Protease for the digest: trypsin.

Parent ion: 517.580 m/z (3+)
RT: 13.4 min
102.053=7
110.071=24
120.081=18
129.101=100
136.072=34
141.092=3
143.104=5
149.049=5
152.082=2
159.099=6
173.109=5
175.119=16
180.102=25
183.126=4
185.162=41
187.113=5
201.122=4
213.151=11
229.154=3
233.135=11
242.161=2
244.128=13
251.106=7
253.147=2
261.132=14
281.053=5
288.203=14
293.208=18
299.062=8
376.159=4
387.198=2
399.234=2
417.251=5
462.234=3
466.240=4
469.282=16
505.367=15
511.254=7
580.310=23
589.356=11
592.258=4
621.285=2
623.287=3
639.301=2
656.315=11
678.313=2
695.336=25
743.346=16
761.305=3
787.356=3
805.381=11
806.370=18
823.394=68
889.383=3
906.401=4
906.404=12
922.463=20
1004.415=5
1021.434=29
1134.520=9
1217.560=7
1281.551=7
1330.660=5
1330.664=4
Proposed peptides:
1. GVLM(+15.99)IDYSHGNSNK (99%)
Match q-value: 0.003 | Order not fixed by the main ion series: G1-L3, H9-G10, N11-K14
Annotation: a2 (129.101); y9 (1021.434); H immonium (110.071); y7 (743.346); y2-NH3 (244.128); y8 (906.404); y6 (656.315); y10 (1134.520); y11-CH4SO (1217.560); y11 (1281.551); y9-NH3 (1004.415); y8-NH3 (889.383); y4 (462.234)